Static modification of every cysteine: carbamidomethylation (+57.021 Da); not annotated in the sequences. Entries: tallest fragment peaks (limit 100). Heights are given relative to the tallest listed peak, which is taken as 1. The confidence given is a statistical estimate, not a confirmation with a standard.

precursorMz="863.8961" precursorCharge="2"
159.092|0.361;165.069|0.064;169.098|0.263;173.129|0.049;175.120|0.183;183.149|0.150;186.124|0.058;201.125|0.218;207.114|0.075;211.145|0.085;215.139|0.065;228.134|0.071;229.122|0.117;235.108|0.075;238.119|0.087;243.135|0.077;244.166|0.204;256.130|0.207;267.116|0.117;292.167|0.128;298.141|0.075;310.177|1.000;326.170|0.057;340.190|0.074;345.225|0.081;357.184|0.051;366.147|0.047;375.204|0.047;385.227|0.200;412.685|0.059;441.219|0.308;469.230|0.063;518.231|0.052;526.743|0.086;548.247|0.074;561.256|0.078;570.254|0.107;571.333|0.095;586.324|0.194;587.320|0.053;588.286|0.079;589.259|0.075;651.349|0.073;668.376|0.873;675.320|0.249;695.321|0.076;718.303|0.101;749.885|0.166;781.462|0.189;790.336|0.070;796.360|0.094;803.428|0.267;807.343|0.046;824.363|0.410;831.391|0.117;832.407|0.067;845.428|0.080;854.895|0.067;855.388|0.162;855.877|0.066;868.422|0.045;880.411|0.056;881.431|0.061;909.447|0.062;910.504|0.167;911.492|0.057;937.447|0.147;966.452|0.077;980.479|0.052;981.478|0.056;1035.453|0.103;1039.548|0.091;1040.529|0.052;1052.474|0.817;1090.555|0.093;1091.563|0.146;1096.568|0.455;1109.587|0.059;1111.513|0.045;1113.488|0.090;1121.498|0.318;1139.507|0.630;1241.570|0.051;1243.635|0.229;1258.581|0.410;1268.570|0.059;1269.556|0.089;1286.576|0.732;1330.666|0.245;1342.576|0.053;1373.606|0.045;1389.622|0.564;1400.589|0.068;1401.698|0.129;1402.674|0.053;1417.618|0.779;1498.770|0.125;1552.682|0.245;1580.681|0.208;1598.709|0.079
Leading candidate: RLDM(+31.99)FELDSFMYK [strong]
PTMs: dioxidation on M4 | Formula: C77H115N17O24S2 | Matched intensity: 52% | Backbone bonds with an ion: 10 of 12 | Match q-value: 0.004
Explained peaks:
* 207.114 = SF-CO internal
* 215.139 = EL-CO internal
* 235.108 = SF internal
* 243.135 = EL internal
* 292.167 = y2-H2O
* 310.177 = y2
* 366.147 = SFM internal
* 412.685 = b6++
* 441.219 = y3
* 469.230 = b7++
* 518.231 = b8-NH3++
* 526.743 = b8++
* 548.247 = b4
* 561.256 = b9-H2O++
* 570.254 = b9++
* 588.286 = y4
* 675.320 = y5
* 695.321 = b5
* 807.343 = b6-NH3
* 824.363 = b6
* 854.895 = parent-H2O++
* 855.388 = parent-NH3++
* 909.447 = a7
* 937.447 = b7
* 1035.453 = b8-NH3
* 1052.474 = b8
* 1111.513 = a9
* 1121.498 = b9-H2O
* 1139.507 = b9
* 1258.581 = a10
* 1268.570 = b10-H2O
* 1269.556 = b10-NH3
* 1286.576 = b10
* 1342.576 = y10
* 1389.622 = a11
* 1400.589 = b11-NH3
* 1417.618 = b11
* 1552.682 = y12-H2O
* 1580.681 = b12

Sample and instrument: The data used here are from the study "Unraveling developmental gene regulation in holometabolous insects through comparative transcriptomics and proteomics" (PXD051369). The sample originates from Bombyx mori. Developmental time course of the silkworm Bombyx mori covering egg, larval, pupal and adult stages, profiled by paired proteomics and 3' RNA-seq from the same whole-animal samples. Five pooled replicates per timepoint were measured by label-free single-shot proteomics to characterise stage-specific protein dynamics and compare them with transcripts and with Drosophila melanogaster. The sample: material: whole animal; time: pupa, day 3 post-pupation; stage: pupa. The protease here was trypsin. Spectra from Orbitrap Exploris 480, fragmentation method HCD.